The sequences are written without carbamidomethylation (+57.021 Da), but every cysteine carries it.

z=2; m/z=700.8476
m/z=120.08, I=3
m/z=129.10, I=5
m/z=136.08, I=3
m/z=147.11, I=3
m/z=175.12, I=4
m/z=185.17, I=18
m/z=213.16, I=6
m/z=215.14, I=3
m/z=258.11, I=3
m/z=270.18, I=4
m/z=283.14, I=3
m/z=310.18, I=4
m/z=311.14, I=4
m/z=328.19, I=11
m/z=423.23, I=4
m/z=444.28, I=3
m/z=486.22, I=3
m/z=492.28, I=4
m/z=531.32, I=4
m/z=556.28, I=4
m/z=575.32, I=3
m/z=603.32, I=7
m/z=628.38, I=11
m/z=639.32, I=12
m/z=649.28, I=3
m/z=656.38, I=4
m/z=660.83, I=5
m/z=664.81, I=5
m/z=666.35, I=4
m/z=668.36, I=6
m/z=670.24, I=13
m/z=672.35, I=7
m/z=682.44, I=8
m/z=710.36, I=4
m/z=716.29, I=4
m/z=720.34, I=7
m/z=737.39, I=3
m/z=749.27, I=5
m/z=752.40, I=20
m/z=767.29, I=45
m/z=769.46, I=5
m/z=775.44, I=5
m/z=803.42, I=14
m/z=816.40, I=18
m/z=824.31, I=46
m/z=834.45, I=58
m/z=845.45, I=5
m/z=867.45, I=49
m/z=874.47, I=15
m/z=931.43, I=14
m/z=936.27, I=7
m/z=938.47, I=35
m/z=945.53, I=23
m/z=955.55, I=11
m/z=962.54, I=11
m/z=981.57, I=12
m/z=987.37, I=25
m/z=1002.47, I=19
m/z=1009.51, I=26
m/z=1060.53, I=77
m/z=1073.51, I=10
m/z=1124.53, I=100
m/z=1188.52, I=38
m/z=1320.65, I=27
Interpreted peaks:
147.11 → y1
310.18 → y2
556.28 → y4
816.40 → y6
931.43 → y7
1002.47 → y8
1073.51 → y9
1188.52 → y10
213.16 → b2
328.19 → b3
129.10 → y1-H2O
492.28 → y4-CH4SO
639.32 → y5-CH4SO
752.40 → y6-CH4SO
938.47 → y8-CH4SO
1009.51 → y9-CH4SO
1124.53 → y10-CH4SO
185.17 → a2
136.08 → imm. Y
Call: LVDAADLM[Oxidation]M[Oxidation]VYK
ID confidence: 99%
Could also be: nothing close
Mods: oxidation on M8 and oxidation on M9 | Chemical formula: C61H101N13O20S2 | Calculated monoisotopic mass: 1399.6727 Da | Mass error: +5.7 ppm | Matched intensity: 38% | From protein: Lengsin (BN1205_020740, B6KDM7) | Protein's organism: Toxoplasma gondii | Precursor neutral mass: 1399.681 Da | Stretches of unproven order: L1-V2, L7-M8, M9-V10

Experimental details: The study covers Homo sapiens and Toxoplasma gondii RH. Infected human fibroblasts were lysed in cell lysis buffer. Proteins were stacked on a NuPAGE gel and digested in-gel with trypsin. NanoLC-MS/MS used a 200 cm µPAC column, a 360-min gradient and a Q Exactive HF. Conditions of this sample: strain: RH AP2XII-1 mAID / AP2XI-2 mAID; material: infected human foreskin fibroblast cells; genotype: AP2XII-1 and AP2XI-2 conditional double knockdown (auxin-inducible degron); treatment: indole-3-acetic acid (AP2 depletion); time: 48 h; medium: DMEM with 10% fetal bovine serum. Enzymatic digestion was performed using trypsin. The mass spectrometer used for acquisition was Q Exactive HF.